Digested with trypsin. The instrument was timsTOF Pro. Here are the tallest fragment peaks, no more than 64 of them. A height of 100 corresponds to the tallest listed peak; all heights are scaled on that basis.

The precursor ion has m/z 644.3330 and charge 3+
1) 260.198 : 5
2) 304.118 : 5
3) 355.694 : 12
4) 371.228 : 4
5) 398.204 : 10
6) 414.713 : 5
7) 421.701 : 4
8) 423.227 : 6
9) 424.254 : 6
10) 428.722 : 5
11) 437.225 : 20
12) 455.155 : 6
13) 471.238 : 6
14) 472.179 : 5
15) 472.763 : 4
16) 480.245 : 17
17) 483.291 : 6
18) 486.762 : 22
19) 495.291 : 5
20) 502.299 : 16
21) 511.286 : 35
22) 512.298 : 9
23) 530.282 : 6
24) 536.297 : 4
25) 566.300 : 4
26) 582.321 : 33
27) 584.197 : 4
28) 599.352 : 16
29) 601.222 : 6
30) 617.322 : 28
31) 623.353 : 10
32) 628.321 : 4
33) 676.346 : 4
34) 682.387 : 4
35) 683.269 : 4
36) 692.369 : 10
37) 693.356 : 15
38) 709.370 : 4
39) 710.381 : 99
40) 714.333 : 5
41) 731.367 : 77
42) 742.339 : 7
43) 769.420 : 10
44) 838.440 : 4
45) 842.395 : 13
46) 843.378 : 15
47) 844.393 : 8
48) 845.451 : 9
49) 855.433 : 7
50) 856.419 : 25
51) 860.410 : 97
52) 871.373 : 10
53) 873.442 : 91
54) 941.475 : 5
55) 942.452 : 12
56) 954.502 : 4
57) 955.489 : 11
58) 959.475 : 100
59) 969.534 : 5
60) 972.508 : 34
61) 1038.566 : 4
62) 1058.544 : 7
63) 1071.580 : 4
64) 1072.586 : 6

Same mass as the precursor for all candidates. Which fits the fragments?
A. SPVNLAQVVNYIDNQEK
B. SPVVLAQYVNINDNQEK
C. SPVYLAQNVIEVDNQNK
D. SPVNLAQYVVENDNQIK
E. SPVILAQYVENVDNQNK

D, SPVNLAQYVVENDNQIK. The counts of b and y ions that match are 4 for A, 2 for B, 5 for C, 15 for D and 0 for E.

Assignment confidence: very strong
What each peak is: 260.198 [y2], 502.299 [y4], 617.322 [y5], 731.367 [y6], 860.410 [y7], 959.475 [y8], 480.245 [y8(2+)], 1058.544 [y9], 398.204 [b4], 511.286 [b5], 582.321 [b6], 710.381 [b7], 873.442 [b8], 972.508 [b9], 1071.580 [b10], 371.228 [y3-NH3], 714.333 [y6-NH3], 842.395 [y7-H2O], 843.378 [y7-NH3], 421.701 [y7-H2O(2+)], 941.475 [y8-H2O], 942.452 [y8-NH3], 471.238 [y8-H2O(2+)], 692.369 [b7-H2O], 693.356 [b7-NH3], 855.433 [b8-H2O], 856.419 [b8-NH3], 954.502 [b9-H2O], 955.489 [b9-NH3], 483.291 [a5], 682.387 [a7], 845.451 [a8], 424.254 [int. PVNL], 472.179 [int. NDNQ], 495.291 [int. PVNLA], 623.353 [int. PVNLAQ]